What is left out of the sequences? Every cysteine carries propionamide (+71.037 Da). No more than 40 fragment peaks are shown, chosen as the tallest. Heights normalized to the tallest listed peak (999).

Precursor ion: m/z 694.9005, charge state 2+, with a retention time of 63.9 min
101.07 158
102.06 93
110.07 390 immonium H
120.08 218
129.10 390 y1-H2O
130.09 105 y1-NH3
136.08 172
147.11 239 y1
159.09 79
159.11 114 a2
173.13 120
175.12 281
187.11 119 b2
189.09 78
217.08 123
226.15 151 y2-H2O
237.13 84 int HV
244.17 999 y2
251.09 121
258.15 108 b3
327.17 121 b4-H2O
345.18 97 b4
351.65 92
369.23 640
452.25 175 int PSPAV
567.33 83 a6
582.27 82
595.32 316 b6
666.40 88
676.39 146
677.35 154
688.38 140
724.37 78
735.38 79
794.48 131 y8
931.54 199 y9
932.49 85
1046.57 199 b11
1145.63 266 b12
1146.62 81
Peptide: SVASIHVPSPAVPK
Probability correct: 99%
Not ruled out: -
Mods: none; Monoisotopic mass: 1387.7823 Da; Precursor mass error: +2.9 ppm; Backbone bonds with an ion: 8 of 13; Measured neutral mass: 1387.786 Da

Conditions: Sample: Homo sapiens. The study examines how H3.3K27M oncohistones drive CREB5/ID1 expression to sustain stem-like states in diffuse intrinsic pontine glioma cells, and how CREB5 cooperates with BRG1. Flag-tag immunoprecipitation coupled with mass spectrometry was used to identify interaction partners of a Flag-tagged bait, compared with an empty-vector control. Sample details: material: anti-Flag immunoprecipitate from whole-cell lysate; extract: Flag affinity pull-down, SDS-PAGE gel bands. Protein cleavage by trypsin. Mass spectrometer Q Exactive HF, fragmentation HCD.